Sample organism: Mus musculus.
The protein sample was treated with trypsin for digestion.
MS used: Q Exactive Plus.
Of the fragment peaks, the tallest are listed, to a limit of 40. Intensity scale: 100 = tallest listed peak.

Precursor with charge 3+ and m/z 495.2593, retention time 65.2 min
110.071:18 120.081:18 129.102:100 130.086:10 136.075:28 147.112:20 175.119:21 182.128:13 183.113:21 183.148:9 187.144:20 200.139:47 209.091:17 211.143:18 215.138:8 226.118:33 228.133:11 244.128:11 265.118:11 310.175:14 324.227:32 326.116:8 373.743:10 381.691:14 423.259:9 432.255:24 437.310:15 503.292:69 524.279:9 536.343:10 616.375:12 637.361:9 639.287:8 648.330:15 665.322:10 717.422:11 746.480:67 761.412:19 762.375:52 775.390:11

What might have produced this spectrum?
1) EIHC[Carbamidomethyl]VQTIASVAR (confident, 99%)

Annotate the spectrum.
175.119: y1, 432.255: y4, 503.292: y5, 616.375: y6, 717.422: y7, 639.287: b5, 215.138: a2, 110.071: immonium H

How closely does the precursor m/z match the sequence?
m/z (calc) = 495.2610; error = -3.5 ppm.

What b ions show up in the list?
b5.

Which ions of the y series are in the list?
y1, y4, y5, y6 and y7.

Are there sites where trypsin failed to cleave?
No missed sites.